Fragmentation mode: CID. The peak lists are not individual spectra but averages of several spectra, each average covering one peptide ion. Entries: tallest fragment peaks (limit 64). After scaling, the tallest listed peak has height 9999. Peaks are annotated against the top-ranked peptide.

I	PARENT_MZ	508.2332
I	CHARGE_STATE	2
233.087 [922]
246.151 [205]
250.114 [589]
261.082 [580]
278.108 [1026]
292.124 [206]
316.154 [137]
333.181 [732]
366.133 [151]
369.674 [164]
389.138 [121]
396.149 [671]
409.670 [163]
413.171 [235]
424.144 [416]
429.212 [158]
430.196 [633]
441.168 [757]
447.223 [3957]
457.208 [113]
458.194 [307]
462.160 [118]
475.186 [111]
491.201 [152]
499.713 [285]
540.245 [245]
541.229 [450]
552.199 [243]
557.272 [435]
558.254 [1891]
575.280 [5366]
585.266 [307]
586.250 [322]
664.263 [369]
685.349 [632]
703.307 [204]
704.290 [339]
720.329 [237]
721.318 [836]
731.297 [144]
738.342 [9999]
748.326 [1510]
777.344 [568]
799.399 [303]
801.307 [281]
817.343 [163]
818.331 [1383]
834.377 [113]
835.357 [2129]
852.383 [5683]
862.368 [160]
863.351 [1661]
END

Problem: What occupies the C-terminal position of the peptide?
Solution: R = arginine.

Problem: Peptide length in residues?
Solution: Residues: 8.

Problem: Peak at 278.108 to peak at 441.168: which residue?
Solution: Peak-to-peak difference 163.060; matches tyrosine (Y), residue mass 163.063.

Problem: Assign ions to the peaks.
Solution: y2 at 246.151, a2 at 250.114, b2-NH3 at 261.082, b2 at 278.108, int. YQ at 292.124, y3-NH3 at 316.154, y3 at 333.181, y6²⁺ at 369.674, a3 at 413.171, b3-NH3 at 424.144, y4-H2O at 429.212, y4-NH3 at 430.196, b3 at 441.168, y4 at 447.223, p-NH3²⁺ at 499.713, b4-NH3 at 552.199, y5-H2O at 557.272, y5-NH3 at 558.254, y5 at 575.280, y6-H2O at 720.329, y6-NH3 at 721.318, y6 at 738.342, y7-H2O at 834.377, y7-NH3 at 835.357, y7 at 852.383

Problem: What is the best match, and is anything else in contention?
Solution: YNYQNSAR (0.99)

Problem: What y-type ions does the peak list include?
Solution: y2, y3, y4, y5, y6 and y7.